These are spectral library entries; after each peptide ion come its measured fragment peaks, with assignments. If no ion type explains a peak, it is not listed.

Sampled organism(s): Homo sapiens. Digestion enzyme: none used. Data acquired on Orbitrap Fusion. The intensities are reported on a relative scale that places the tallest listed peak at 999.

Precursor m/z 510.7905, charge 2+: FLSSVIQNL
84.044 127 imm. Q-NH3
86.097 999 imm. L/I
87.055 65 imm. N
101.071 110 imm. Q
120.081 499 imm. F
132.102 202 y1
229.119 118 y2-NH3
233.166 483 a2
242.151 93 internal-IQ
246.146 250 y2
256.130 122 internal-SSV-H2O
261.160 259 b2
274.140 66 internal-SSV
348.192 80 b3
356.194 93 y3-H2O
357.178 120 y3-NH3
374.204 215 y3
417.214 70 b4-H2O
487.289 215 y4
506.301 90 a5
516.284 273 b5-H2O
534.295 205 b5
629.368 105 b6-H2O
647.378 211 b6
757.427 76 b7-H2O
760.420 130 y7
775.438 213 b7
889.480 255 b8
Confidence in the match: 99%

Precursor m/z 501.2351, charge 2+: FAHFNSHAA
110.071 169 imm. H
120.080 47 imm. F
161.092 11 y2
191.117 10 a2
356.171 38 b3
427.699 11 y8++
486.210 15 internal-HFNS
646.294 43 y6
704.315 12 b6
783.352 105 y7
813.380 57 a7
841.376 40 b7
912.410 44 b8
1001.459 999 parent
Confidence in the match: 99%

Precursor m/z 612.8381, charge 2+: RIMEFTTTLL
86.094 305 imm. L/I
120.080 90 imm. F
132.101 59 y1
245.186 96 y2
530.276 115 b4
604.330 84 parent-NH3++
677.344 196 b5
760.379 88 b6-H2O
778.388 77 b6
861.426 128 b7-H2O
879.436 73 b7
952.494 102 a8
962.477 999 b8-H2O
980.487 583 b8
1075.559 997 b9-H2O
1093.570 554 b9
Confidence in the match: 99%

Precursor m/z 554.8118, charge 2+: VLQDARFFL
84.044 31 imm. Q-NH3
86.097 226 imm. L/I
101.071 40 imm. Q
120.081 93 imm. F
132.102 43 y1
185.165 153 a2
213.160 64 b2
242.151 14 internal-LQ
244.093 15 internal-QD
279.171 24 y2
341.219 22 b3
439.731 46 y7-H2O++
505.278 22 y8++
582.343 23 y4
653.378 179 y5
683.384 29 b6
768.404 234 y6
830.451 35 b7
878.454 25 y7-H2O
879.439 90 y7-NH3
896.461 590 y7
949.526 57 a8
977.517 153 b8
1009.546 88 y8
1108.615 999 parent
Confidence in the match: 99%

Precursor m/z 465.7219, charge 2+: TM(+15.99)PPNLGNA
86.096 977 imm. L/I
87.055 347 imm. N
187.071 144 y2-NH3
204.098 207 y2
244.092 167 y3-NH3
249.090 217 b2
309.156 842 internal-PPN
479.261 127 internal-PPNLG
557.239 999 b5
670.323 343 b6
682.355 167 y7
710.323 207 b7-NH3
727.344 472 b7
Confidence in the match: 99%